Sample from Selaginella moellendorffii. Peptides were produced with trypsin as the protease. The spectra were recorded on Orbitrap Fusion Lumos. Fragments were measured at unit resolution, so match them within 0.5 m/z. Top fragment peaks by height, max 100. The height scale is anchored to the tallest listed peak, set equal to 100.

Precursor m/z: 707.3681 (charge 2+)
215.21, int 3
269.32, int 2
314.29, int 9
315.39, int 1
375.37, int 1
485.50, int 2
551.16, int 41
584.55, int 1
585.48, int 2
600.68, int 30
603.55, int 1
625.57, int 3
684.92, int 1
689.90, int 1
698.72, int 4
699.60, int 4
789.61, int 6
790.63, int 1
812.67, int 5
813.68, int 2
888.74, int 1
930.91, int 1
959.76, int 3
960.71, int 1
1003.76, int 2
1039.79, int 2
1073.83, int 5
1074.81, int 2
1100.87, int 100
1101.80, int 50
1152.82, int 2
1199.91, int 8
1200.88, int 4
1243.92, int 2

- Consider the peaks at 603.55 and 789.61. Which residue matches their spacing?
  The gap amounts to 186.06; the matching residue is tryptophan (W) at residue mass 186.08.

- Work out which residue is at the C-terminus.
  Lysine, symbol K.

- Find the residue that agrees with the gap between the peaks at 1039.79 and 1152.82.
  That is a gap of 113.03, so it matches leucine or isoleucine (L/I) (residue mass 113.08).

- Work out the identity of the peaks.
  603.55 → y5
789.61 → y6 +W
1100.87 → y9 +PDV
551.16 → y9++
1199.91 → y10 +V
600.68 → y10++
215.21 → b2 +DV
314.29 → b3 +V
625.57 → b6 +PDV
1039.79 → b9 +WEV
1152.82 → b10 +L
698.72 → precursor-H2O++
790.63 → y6 isotope
1101.80 → y9 isotope
1200.88 → y10 isotope

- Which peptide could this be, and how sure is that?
  #1 DVVPDVWEVLDK - firm, 99%

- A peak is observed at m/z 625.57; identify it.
  The signal at m/z 625.57 corresponds to b6, namely the first 6 residues (DVVPDV), charge 1+.